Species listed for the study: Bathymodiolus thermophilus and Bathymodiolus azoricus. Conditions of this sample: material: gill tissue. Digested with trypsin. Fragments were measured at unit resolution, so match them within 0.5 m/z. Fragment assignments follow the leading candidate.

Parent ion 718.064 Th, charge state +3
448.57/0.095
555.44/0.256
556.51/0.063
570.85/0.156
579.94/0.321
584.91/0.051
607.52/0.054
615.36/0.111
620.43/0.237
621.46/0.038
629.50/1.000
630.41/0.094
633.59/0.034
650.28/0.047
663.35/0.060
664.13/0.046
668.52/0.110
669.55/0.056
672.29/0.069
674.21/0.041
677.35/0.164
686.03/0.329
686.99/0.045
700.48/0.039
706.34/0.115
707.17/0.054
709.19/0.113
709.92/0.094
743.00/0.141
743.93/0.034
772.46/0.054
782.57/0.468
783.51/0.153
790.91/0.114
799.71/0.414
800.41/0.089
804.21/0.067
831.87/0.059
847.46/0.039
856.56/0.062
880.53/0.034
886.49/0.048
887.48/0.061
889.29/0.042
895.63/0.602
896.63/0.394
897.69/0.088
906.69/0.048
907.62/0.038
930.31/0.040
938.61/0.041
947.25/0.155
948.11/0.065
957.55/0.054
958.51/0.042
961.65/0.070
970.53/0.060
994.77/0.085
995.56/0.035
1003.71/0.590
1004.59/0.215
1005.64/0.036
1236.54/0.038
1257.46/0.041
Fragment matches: y5+ = 555.44 | y6+ +I = 668.52 | y7+ +N = 782.57 | y8+ +I = 895.63 | y8++ = 448.57 | y9+ +V = 994.77 | b9+ = 886.49 | b10+ +A = 957.55 | b12++ +SN = 579.94 | b13++ +V = 629.50 | b14++ +I = 686.03 | b15++ +N = 743.00 | b16++ +I = 799.71 | b19++ +PVV = 947.25 | b20++ +I = 1003.71 | b12-H2O++ = 570.85 | b13-H2O++ = 620.43 | y5+ M+1 = 556.51 | y6+ M+1 = 669.55 | y7+ M+1 = 783.51 | y8+ M+1 = 896.63 | b10+ M+1 = 958.51
Proposed sequence: AASSDHAFVASNVINIPVVIK (firm)
Modified residues: none
Calculated mass: 2151.1688 Da
Intensity explained: 68%
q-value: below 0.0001
Observed mass: 2151.170 Da
Residues whose order the peaks leave open: A1-V9, S11-N12, P17-V19